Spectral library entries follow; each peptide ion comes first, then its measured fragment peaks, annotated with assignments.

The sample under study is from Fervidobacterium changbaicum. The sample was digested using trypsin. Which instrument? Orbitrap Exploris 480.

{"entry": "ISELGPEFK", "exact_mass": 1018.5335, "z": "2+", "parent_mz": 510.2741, "mz_array": [906.456,888.449,819.423,808.416,801.412,690.381,577.298,544.272,520.276,431.191,403.198,397.208,374.171,330.166,312.157,294.181,284.125,279.134,272.171,227.102,226.553,225.123,217.081,215.140,201.124,199.070,197.129,189.087,183.149,183.113,175.118,173.128,159.092,155.082,147.113,136.075,130.086,129.102,127.087,120.080], "intensity_array": [100,8,30,5,12,43,57,5,26,6,6,5,8,10,19,31,19,6,7,9,43,5,14,9,28,6,6,7,5,21,12,36,6,9,14,13,6,19,7,17], "annotation": ["y8","y8-H2O","y7","","y7-H2O","y6","y5","","y4","internal GPEF","","internal ELGP","internal PEF","b3","b3-H2O","y2","internal GPE","","","internal PE","","","internal SE","","b2","internal SE-H2O","","internal SE-CO","","b2-H2O","","a2","","internal GP","y1","","y1-NH3","y1-H2O","internal GP-CO","immonium F"]}
Match confidence: 99%